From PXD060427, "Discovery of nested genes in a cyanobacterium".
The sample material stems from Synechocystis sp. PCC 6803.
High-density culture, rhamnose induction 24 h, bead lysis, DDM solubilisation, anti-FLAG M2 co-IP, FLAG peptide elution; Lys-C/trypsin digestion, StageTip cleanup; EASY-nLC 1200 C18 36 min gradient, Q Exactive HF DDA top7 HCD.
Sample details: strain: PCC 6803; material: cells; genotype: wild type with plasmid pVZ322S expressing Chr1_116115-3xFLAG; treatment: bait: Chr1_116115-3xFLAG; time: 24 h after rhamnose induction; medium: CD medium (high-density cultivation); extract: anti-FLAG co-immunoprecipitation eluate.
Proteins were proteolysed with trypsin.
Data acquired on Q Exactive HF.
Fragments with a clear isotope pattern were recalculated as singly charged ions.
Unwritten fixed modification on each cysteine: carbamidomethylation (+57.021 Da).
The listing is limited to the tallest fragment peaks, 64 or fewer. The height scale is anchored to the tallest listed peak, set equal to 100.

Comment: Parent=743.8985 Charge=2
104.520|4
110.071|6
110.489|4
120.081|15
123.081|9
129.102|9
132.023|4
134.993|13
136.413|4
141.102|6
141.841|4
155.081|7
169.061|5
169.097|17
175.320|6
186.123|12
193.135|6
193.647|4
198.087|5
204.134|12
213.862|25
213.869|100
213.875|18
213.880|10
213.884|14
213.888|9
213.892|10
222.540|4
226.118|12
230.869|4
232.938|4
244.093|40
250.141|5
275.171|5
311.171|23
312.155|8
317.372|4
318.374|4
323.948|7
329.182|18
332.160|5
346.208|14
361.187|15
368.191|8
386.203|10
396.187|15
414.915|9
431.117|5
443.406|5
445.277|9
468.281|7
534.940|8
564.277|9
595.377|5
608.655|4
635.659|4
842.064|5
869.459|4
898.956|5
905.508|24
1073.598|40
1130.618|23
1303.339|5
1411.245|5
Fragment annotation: 204.134 is y2 +GK, 275.171 is y3 +A, 346.208 is y4 +A, 445.277 is y5 +V, 905.508 is y9, 1073.598 is y11 +PA, 1130.618 is y12 +G, 244.093 is b3 +EGG, 129.102 is y1-H2O, 186.123 is y2-H2O, 329.182 is y4-NH3, 169.061 is b2-H2O, 396.187 is b5-H2O, 564.277 is b7-H2O, 226.118 is int GPA, 332.160 is int PAY, 468.281 is int PSIVA
Putative peptide: EGGLGPAYPSIVAAGK
Estimated confidence: 0.99
Mods: none
Precursor error: -0.2 ppm
Matched intensity: 36%
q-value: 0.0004
Protein: Xaa-Pro aminopeptidase (pepP, P74468)
Residues: 222-237
Organism: Synechocystis sp.
Stretches of unproven order: E1-G3, P6-A7, Y8-I11, G15-K16